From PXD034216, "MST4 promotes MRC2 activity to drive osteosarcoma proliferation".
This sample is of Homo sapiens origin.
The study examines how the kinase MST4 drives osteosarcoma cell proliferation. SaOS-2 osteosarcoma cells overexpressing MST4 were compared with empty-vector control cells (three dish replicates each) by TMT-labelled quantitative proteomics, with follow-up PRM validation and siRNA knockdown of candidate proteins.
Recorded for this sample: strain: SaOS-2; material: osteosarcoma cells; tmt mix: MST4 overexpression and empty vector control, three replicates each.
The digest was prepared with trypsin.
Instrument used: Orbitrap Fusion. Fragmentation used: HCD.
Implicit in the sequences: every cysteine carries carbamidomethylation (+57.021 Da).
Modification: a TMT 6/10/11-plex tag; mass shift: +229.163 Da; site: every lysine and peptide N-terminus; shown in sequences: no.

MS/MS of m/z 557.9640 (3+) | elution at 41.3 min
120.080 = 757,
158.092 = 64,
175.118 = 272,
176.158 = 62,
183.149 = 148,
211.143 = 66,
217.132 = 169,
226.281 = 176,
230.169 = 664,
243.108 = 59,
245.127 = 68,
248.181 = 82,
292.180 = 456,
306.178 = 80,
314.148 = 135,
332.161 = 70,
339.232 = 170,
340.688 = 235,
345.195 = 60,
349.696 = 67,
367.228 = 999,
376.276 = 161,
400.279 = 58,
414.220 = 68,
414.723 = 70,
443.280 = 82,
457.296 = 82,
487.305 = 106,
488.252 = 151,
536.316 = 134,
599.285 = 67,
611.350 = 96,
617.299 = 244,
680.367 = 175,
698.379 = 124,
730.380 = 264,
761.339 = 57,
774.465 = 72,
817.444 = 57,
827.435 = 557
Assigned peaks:
y1+ +R 175.118
y4+ +NQA 488.252
y5+ +E 617.299
y6+ +L 730.380
y7+ +P 827.435
y7++ 414.220
b1+ +H 367.228
b3+ +PF 611.350
b3++ 306.178
b4+ +S 698.379
b4++ 349.696
y1-NH3+ 158.092
y5-H2O+ 599.285
b4-H2O+ 680.367
b4-H2O++ 340.688
a1+ 339.232
internal PL-CO 183.149
internal PL 211.143
internal PF-CO 217.132
internal NQ 243.108
internal PF 245.127
internal PFS-H2O 314.148
internal PFS 332.161
imm F 120.080
tag ion 230.169
y7++ isotope 414.723
Leading candidate: HPFSFPLENQAR (almost certain)
Modifications: only the fixed ones
Precursor mass error: -1.8 ppm
Share of listed intensity explained: 78%
Source protein: Myb-binding protein 1A (MYBBP1A, Q9BQG0)
Species: Homo sapiens